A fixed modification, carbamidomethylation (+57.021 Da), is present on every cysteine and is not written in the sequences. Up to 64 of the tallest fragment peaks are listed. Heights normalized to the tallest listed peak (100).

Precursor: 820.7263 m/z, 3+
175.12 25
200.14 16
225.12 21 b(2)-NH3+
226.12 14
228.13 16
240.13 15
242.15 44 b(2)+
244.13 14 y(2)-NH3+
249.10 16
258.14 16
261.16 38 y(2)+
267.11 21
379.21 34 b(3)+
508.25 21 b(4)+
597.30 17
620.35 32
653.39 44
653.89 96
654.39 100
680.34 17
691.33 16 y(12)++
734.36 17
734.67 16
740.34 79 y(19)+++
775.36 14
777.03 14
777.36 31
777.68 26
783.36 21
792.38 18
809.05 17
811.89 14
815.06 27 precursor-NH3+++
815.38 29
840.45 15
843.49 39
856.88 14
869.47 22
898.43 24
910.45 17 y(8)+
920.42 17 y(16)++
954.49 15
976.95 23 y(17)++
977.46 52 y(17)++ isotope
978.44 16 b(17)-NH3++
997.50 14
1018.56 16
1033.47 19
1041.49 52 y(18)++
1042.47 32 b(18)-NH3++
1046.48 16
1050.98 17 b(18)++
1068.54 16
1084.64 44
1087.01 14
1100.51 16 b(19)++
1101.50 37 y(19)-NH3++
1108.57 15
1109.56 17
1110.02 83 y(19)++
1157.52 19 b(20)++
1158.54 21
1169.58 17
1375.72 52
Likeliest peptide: IQHELEEAEERADIAESQVNK with a sodium ion in place of a proton (+21.982 Da); the site is not settled
Posterior probability: 20%
Lower-ranked matches: LQHELEEAEERADIAESQVNK and a sodium ion in place of a proton (+21.982 Da), position not fixed by the fragments (20%); something else (60%)
These differ only by I and L, which have the same mass.
Precursor neutral mass: 2459.157 Da

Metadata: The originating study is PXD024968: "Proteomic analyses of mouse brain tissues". Species of origin: Mus musculus. Protease: trypsin. Spectra were acquired by HCD fragmentation; the instrument was Q Exactive HF.